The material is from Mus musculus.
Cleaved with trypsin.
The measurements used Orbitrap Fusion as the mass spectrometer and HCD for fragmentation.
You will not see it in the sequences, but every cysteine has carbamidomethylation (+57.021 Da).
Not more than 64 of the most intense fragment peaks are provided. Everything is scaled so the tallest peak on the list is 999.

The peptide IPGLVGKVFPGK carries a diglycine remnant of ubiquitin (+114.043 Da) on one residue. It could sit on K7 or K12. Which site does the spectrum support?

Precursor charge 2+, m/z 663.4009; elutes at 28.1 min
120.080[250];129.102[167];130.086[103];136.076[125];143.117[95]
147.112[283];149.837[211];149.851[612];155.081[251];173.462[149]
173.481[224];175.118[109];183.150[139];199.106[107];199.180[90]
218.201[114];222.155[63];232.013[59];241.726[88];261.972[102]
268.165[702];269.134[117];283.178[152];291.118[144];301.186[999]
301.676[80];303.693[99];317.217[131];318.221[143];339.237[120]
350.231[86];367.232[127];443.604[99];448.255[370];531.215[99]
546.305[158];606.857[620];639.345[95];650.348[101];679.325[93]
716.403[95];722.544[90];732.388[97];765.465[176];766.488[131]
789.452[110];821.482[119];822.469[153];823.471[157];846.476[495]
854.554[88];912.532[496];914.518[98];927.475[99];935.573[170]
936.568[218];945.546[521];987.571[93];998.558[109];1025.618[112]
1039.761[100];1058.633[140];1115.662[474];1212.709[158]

Site: K7. Peptide: IPGLVGK[GG]VFPGK. The fragment evidence, y1 at 147.112, y3 at 301.186 and y4 at 448.255, agrees with K7 but not with K12.

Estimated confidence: 0.99
Peak identities: 301.186: y3, 268.165: b3, 606.857: y11(2+), 945.546: y8, 846.476: y7, 1115.662: y10, 448.255: y4, 147.112: y1, 155.081: int(PG), 120.080: imm F, 129.102: y1-H2O, 546.305: int(GK[GG]VF), 1212.709: y11, 283.178: y3-H2O, 1058.633: y9, 183.150: a2, 367.232: int(PGLV), 1025.618: b9, 789.452: y6, 130.086: y1-NH3